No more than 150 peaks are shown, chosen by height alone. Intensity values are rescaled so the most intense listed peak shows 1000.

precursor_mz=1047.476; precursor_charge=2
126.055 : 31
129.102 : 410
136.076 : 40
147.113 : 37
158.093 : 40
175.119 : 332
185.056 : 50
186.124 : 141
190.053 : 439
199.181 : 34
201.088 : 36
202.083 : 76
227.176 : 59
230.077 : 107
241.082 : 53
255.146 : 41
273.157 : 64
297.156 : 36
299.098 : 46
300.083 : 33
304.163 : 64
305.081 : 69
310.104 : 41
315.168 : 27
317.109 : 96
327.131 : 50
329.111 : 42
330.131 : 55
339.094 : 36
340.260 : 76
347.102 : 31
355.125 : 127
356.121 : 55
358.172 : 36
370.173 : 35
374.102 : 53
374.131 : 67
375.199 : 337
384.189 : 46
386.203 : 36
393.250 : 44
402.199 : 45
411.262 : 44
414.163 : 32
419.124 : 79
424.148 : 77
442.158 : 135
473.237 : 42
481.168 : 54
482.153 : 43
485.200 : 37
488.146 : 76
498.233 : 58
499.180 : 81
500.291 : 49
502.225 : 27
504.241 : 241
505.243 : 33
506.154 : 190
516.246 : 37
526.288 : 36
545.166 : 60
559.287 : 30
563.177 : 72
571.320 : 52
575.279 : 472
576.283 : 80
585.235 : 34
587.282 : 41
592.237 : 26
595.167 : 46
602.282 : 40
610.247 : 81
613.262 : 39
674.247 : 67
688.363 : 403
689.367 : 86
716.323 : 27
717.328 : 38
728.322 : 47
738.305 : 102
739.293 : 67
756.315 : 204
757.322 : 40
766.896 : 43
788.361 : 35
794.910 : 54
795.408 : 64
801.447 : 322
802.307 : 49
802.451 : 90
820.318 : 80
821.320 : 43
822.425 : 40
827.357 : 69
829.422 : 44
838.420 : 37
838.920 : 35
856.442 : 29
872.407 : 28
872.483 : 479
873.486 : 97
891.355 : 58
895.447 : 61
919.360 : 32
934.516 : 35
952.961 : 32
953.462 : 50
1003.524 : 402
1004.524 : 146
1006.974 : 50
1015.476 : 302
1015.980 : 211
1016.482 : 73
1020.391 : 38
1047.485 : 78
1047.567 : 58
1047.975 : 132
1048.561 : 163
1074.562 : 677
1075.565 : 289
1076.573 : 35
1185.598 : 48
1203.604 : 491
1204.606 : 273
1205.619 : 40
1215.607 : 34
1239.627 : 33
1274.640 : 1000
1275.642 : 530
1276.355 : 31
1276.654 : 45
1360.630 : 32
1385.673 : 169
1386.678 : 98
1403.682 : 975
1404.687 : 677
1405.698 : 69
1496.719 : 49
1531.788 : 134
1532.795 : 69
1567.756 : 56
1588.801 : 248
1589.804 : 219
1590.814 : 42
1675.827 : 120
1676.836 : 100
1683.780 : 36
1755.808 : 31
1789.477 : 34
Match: (ac)-M(ox)DNSGKEAEAMALLAEAER - 99%
Modifications: acetylation on the N-terminus and oxidation on M1
Bond coverage: 18 of 18
Protein's organism: Homo sapiens
Precursor neutral mass: 2092.937 Da
Annotation: 158.09 = y1-NH3; 175.12 = y1; 186.12 = internal-GK; 190.05 = b1; 199.18 = internal-LL-CO; 201.09 = internal-EA; 202.08 = internal-NS; 227.18 = internal-LL; 230.08 = internal-DN; 241.08 = b2-CH4SO; 255.15 = internal-SGK-H2O; 273.16 = internal-SGK; 297.16 = internal-GKE-H2O; 299.10 = internal-DNS-H2O; 304.16 = y2; 305.08 = b2; 315.17 = internal-GKE; 317.11 = internal-DNS; 330.13 = internal-EAE; 355.13 = b3-CH4SO; 358.17 = y3-NH3; 374.13 = internal-DNSG; 375.20 = y3; 386.20 = internal-GKEA; 402.20 = internal-SGKE; 419.12 = b3; 442.16 = b4-CH4SO; 488.15 = b4-H2O; 499.18 = b5-CH4SO; 504.24 = y4; 505.24 = y4+i; 506.15 = b4; 545.17 = b5-H2O; 563.18 = b5; 575.28 = y5; 576.28 = y5+i; 674.25 = b6-NH3; 688.36 = y6; 689.37 = y6+i; 756.32 = b7-CH4SO; 757.32 = b7-CH4SO+i; 794.91 = y15²⁺; 795.41 = y15²⁺+i; 801.45 = y7; 802.31 = b7-H2O; 802.45 = y7+i; 820.32 = b7; 821.32 = b7+i; 827.36 = b8-CH4SO; 829.42 = y16-H2O²⁺; 838.42 = y16²⁺; 838.92 = y16²⁺+i; 872.48 = y8; 873.49 = y8+i; 891.36 = b8; 895.45 = y17²⁺; 952.96 = y18²⁺; 953.46 = y18²⁺+i; 1003.52 = y9; 1004.52 = y9+i; 1015.48 = precursor-CH4SO²⁺; 1015.98 = precursor-CH4SO²⁺+i; 1016.48 = precursor-CH4SO²⁺+2i; 1020.39 = b9; 1047.49 = precursor²⁺; 1074.56 = y10; 1075.57 = y10+i; 1076.57 = y10+2i; 1185.60 = y11-H2O; 1203.60 = y11; 1204.61 = y11+i; 1205.62 = y11+2i; 1274.64 = y12; 1275.64 = y12+i; 1276.65 = y12+2i; 1385.67 = y13-H2O; 1386.68 = y13-H2O+i; 1403.68 = y13; 1404.69 = y13+i; 1405.70 = y13+2i; 1531.79 = y14; 1532.80 = y14+i; 1588.80 = y15; 1589.80 = y15+i; 1590.81 = y15+2i; 1675.83 = y16; 1676.84 = y16+i

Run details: Sample species: Homo sapiens. Conditions of this sample: clinical group: histologically normal; time: fetal; material: liver; extract: basic reversed-phase peptide fractionation; method: basic reversed-phase fractionation, LTQ Orbitrap Elite; fraction: 18. Digestion was done with trypsin. Fragmented using HCD.